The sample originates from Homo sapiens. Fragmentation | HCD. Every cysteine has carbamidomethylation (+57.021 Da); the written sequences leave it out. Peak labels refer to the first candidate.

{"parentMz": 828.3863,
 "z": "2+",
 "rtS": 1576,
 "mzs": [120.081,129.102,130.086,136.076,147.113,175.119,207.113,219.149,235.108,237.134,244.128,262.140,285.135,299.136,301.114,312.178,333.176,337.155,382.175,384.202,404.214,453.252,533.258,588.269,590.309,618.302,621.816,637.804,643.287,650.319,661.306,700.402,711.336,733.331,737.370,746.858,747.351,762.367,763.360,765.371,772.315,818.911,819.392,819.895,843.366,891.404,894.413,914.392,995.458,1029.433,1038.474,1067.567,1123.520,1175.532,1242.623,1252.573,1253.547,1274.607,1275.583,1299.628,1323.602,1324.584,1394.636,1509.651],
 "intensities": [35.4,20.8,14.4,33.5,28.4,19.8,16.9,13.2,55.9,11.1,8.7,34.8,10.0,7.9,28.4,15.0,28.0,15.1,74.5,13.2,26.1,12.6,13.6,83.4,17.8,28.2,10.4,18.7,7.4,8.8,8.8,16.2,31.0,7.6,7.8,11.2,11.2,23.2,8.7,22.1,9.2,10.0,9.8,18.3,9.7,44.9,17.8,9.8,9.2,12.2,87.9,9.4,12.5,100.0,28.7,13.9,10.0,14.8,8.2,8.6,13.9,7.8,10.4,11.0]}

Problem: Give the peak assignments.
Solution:
  1175.532 y10+
  1038.474 y9+
  588.269 y10++
  382.175 b3+
  235.108 b2+
  891.404 y8+
  120.081 imm(F)
  262.140 y2+
  136.076 imm(Y)
  711.336 y12++
  147.113 y1+
  618.302 b5+
  333.176 y3+
  404.214 y4+
  762.367 y7+
  765.371 b6+
  129.102 y1-H2O+
  637.804 y11++
  894.413 b7+
  590.309 a5+
  207.113 a2+
  1274.607 y11+
  130.086 y1-NH3+
  1323.602 b11+
  1252.573 b10+
  533.258 y5+
  384.202 internal FVH
  1123.520 b9+
  746.858 y13++
  237.134 internal VH
  1509.651 b13+
  1394.636 b12+
  285.135 internal HF
  995.458 b8+
  244.128 y2-H2O+

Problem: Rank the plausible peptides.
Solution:
1. YAFVHFETQEAADK (99%)